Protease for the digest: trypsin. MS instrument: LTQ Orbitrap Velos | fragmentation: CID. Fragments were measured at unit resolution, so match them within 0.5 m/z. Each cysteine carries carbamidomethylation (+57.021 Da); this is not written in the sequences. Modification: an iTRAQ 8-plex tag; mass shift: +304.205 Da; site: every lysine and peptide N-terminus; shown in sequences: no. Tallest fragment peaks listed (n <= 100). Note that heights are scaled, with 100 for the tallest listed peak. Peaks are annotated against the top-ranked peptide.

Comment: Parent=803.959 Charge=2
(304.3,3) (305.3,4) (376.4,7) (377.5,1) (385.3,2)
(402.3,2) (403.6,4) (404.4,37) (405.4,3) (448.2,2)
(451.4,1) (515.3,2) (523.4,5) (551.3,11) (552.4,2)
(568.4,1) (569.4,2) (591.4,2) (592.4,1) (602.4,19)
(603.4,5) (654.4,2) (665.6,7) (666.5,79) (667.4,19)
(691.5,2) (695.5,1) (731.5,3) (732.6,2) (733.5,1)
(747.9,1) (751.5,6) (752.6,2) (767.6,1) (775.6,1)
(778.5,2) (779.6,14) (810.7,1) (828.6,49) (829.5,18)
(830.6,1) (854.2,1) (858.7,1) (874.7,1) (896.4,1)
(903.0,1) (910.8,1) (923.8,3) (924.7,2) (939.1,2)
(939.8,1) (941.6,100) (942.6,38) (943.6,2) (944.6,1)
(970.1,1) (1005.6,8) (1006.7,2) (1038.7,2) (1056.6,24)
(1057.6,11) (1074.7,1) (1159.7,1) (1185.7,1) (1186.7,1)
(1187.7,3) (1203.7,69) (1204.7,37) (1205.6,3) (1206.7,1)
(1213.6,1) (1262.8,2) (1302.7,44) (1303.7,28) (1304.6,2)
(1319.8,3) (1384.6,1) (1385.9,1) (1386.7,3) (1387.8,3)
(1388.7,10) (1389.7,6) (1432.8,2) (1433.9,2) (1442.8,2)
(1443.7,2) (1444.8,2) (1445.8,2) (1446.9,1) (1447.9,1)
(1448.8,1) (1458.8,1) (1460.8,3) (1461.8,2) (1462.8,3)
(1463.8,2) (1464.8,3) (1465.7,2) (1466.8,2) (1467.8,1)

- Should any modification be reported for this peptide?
  The answer is no.

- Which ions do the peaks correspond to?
  731.5 -> y7; 828.6 -> y8; 941.6 -> y9; 1056.6 -> y10; 1203.7 -> y11; 404.4 -> b1; 551.3 -> b2; 666.5 -> b3; 779.6 -> b4; 1005.6 -> b6; 1319.8 -> b10; 1187.7 -> b8-H2O; 376.4 -> a1; 523.4 -> a2; 751.5 -> a4; 602.4 -> y6 or y11++; 405.4 -> b1 iso1; 552.4 -> b2 iso1; 667.4 -> b3 iso1; 732.6 -> y7 iso1; 829.5 -> y8 iso1; 942.6 -> y9 iso1; 1006.7 -> b6 iso1; 1057.6 -> y10 iso1; 1204.7 -> y11 iso1

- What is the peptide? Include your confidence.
  VFDLPESLGGIR (high)

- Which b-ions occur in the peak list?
  b1, b2, b3, b4, b6 and b10.

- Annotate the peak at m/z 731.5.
  That peak, m/z 731.5, is y7: the last 7 residues (ESLGGIR), charge 1+.

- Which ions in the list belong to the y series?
  y7, y8, y9, y10 and y11.